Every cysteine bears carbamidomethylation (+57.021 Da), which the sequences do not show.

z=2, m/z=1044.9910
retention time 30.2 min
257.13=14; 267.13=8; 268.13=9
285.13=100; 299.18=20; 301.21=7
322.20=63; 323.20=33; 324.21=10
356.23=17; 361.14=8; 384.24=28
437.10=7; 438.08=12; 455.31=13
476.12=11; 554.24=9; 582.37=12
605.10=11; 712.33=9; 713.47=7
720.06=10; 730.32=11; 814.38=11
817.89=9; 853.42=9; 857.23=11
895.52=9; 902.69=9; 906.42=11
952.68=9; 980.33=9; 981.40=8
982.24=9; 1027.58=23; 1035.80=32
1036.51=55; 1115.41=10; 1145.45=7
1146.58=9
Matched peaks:
y3	361.14
y4	476.12
y5	605.10
y6	720.06
y7	857.23
y9	1115.41
y13++	817.89
y14++	853.42
y16++	952.68
b3	285.13
b4	384.24
b5	455.31
b7	730.32
b3-H2O	267.13
b3-NH3	268.13
b5-H2O	437.10
b5-NH3	438.08
b7-H2O	712.33
a3	257.13
a4	356.23
precursor-H2O++	1035.80
Likeliest peptide: NAVVAKFEDEEHDEDTIK [99%]
Modified residues: none; Chemical formula: C89H137N23O35; Calculated monoisotopic mass: 2087.9647 Da; Intensity explained: 52%; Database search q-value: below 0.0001; Protein's organism: Bacillus subtilis; Observed mass: 2087.967 Da

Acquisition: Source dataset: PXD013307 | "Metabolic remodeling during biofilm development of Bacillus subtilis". Organism of origin: Bacillus subtilis subsp. subtilis NCIB 3610 = ATCC 6051 = DSM 10. The sample: strain: NCIB 3610; material: pellicle biofilm cells; time: 28 h. The protease used was trypsin. Dissociation method: HCD. Fragments were measured at unit resolution, so match them within 0.5 m/z.